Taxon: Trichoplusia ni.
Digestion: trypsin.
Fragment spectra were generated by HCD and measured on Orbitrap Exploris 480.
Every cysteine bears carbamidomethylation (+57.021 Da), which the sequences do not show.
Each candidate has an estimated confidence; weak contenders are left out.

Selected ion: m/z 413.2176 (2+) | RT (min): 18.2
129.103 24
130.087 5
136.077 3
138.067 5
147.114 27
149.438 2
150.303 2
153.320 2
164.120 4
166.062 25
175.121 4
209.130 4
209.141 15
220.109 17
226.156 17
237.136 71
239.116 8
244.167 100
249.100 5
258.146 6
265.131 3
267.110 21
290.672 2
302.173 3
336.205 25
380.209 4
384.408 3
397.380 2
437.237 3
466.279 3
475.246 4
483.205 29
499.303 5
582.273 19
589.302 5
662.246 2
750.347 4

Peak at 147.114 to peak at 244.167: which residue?
The spacing comes out at 97.053. That corresponds to proline (P), residue mass 97.053.

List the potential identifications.
VHVMDPK
Confidence: 0.95

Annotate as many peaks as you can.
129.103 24 y1-H2O
130.087 5 y1-NH3
136.077 3 unassigned
138.067 5 unassigned
147.114 27 y1
149.438 2 unassigned
150.303 2 unassigned
153.320 2 unassigned
164.120 4 unassigned
166.062 25 unassigned
175.121 4 unassigned
209.130 4 unassigned
209.141 15 a2
220.109 17 unassigned
226.156 17 y2-H2O
237.136 71 b2
239.116 8 unassigned
244.167 100 y2
249.100 5 unassigned
258.146 6 unassigned
265.131 3 unassigned
267.110 21 unassigned
290.672 2 unassigned
302.173 3 unassigned
336.205 25 b3
380.209 4 unassigned
384.408 3 unassigned
397.380 2 unassigned
437.237 3 unassigned
466.279 3 unassigned
475.246 4 unassigned
483.205 29 internal-HVMD
499.303 5 unassigned
582.273 19 b5
589.302 5 y5
662.246 2 unassigned
750.347 4 unassigned

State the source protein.
ATP-dependent helicase brm (LOC113492515, A0A7E5VBY5), residues 742 to 748.

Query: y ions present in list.
y1, y2 and y5.

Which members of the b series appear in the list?
b2, b3 and b5.

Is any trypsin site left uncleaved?
None present.